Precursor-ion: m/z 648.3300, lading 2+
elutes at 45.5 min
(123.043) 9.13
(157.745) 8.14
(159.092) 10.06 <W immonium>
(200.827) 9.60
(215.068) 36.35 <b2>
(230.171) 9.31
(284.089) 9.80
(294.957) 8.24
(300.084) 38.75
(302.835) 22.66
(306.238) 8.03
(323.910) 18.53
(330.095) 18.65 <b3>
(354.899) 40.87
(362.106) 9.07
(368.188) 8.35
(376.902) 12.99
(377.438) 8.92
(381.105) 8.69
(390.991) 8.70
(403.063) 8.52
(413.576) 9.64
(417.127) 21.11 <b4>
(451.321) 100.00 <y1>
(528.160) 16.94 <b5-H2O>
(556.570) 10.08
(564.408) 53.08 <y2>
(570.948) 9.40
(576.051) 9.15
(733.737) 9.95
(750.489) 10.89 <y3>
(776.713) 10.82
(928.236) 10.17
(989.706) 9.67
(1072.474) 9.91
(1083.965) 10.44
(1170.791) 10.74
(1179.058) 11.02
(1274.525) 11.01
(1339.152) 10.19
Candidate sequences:
* [Acetyl]-GDDSEWLK[TMTpro]	99%
Modified residues: acetylation on the N-terminus and a TMTpro tag on K8 | Explained intensity: 41% | Bonds covered: 6 of 7 | Source protein: Cytoskeleton-associated protein 5 (Ckap5, A2AGT5) | Location: 2-9 | Species: Mus musculus | Observed mass: 1294.645 Da

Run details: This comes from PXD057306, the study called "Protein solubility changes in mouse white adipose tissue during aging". The origin of the sample is Mus musculus. Conditions of this sample: run type: fraction series; material: white adipose tissue; fraction: basic pH reverse phase fraction 12. Proteins were proteolysed with trypsin. Recorded with HCD fragmentation (instrument: Q Exactive HF).